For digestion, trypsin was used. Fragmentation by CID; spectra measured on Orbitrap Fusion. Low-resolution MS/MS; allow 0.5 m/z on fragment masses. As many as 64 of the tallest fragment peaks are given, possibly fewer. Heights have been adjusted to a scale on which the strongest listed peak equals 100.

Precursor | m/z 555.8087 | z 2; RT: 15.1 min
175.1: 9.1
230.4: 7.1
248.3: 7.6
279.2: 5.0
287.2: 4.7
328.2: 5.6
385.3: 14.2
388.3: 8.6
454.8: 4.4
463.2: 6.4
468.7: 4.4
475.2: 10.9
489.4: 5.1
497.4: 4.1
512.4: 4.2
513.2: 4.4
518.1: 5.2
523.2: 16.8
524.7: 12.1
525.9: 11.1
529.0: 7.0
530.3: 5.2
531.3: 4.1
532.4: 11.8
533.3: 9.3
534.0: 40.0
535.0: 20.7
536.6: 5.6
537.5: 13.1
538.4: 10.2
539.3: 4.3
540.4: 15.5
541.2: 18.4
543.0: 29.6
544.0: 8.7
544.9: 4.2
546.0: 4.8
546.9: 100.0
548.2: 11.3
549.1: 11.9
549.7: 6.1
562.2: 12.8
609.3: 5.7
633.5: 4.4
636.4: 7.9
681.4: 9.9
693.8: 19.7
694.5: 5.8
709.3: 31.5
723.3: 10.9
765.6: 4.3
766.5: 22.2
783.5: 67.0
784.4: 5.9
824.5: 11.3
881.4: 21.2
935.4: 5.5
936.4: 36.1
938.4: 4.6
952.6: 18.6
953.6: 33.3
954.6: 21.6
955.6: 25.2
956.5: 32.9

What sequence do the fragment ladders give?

Precursor m/z 555.8087 at 2+ works out to 1109.603 Da neutral mass.

y series (read from the C-terminus; start 19.018, water plus a proton):
y1 175.1: +156.1 = R
y(n) 549.1: +374.0 = a gap of unknown composition
y(n) 636.4: +87.3 = S
y(n) 723.3: +86.9 = S
y(n) 824.5: +101.2 = T
MH+ exceeds the last y ion by 286.1, corresponding to G with the terminal +229.16

b series, N-terminal end first, starting from the mass of a proton (1.007):
b1 287.2: +286.2 = G with the terminal +229.16
b2 388.3: +101.1 = T
b3 475.2: +86.9 = S
b4 562.2: +87.0 = S
b5 709.3: +147.1 = F
b6 766.5: +57.2 = G
b(n) 936.4: +169.9 = a gap that may be A + V, or G + L/I (this step gives no order)
Interval from the last b ion to the full peptide (MH+ less H2O): 156.2 = R

So far the sequence reads (tmt)-GTSSFG[gap 169.9]R, with masses in place of the unread parts.

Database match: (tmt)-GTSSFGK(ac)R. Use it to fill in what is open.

K(ac) weighs 170.106, for the gap of 169.9.
The peptide's calculated mass is 1109.603 Da.

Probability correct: 0.99
Fragment assignments: y1 +R (175.1), y4 +FGK(ac) (549.1), y5 +S (636.4), y6 +S (723.3), y7 +T (824.5), b1 +(tmt)-G (287.2), b2 +T (388.3), b3 +S (475.2), b4 +S (562.2), b5 +F (709.3), b6 +G (766.5), b7 +K(ac) (936.4), y2-NH3 (328.2), y3-NH3 (385.3), p-H2O 2+ (546.9)